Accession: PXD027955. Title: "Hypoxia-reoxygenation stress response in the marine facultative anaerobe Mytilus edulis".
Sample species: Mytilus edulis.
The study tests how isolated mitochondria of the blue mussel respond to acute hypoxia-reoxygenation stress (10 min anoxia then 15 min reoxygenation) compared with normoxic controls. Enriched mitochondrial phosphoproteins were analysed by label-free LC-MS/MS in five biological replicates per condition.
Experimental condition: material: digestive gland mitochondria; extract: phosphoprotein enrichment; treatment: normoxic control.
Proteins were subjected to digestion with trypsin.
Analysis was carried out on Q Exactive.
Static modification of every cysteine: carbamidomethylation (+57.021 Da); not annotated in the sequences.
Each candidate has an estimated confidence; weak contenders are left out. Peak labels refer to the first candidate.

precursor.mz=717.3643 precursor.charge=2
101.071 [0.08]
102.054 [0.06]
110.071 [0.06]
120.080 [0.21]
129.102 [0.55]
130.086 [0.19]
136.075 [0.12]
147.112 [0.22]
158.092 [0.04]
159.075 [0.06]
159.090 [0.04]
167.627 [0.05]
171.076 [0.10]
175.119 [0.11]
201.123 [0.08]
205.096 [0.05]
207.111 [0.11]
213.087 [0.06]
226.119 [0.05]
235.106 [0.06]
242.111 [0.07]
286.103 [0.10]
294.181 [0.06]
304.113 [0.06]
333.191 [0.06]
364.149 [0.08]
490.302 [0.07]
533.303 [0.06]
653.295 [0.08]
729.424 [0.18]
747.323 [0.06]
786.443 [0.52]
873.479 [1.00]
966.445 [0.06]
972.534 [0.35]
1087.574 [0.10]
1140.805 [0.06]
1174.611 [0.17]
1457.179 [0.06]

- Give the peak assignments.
  175.119 [y1], 533.303 [y5], 729.424 [y7], 786.443 [y8], 873.479 [y9], 1087.574 [y11], 1174.611 [y12], 159.075 [b2], 158.092 [y1-NH3], 242.111 [b3-H2O], 201.123 [int. VT], 286.103 [int. TSD-H2O], 304.113 [int. TSD]

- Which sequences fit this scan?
  ASTSDVSGPVTGSLR (prob. 99%)

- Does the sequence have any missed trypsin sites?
  Missed sites: 0.

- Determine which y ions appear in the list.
  y1, y5, y7, y8, y9, y11 and y12.